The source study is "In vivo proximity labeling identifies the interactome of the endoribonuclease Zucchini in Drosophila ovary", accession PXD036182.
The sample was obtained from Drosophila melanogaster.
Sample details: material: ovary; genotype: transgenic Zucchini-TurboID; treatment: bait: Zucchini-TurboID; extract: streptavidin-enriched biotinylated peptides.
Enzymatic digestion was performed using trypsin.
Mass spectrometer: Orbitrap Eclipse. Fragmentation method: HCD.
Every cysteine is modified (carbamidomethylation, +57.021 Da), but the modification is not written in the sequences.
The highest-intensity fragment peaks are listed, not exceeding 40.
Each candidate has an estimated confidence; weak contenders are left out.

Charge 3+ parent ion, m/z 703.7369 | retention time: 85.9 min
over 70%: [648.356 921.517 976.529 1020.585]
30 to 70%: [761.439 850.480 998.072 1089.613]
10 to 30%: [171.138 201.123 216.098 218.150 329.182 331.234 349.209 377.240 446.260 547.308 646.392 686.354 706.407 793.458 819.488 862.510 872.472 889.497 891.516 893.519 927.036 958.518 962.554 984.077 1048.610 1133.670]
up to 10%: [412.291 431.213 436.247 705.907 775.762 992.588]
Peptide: KIGIYAFGAVLSQLTTDIAK [almost certain, 99%]
Mods: none; Molecular formula: C98H161N23O28; Bond coverage: 14 of 19; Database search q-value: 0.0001; Residues whose order the peaks leave open: K1-I4, Y5-A6, A19-K20
Annotation: 201.123 (y2-17), 216.098 (internal SQ), 218.150 (y2), 329.182 (internal LSQ), 331.234 (y3), 412.291 (b4), 431.213 (internal LTTD), 436.247 (y8-18^2), 446.260 (y4), 547.308 (y5), 646.392 (b6), 648.356 (y6), 761.439 (y7), 793.458 (b7), 850.480 (b8), 872.472 (y8-17), 889.497 (y8), 893.519 (a9), 921.517 (b9), 958.518 (y9-18), 976.529 (y9), 992.588 (a10), 1020.585 (b10), 1089.613 (y10), 1133.670 (b11)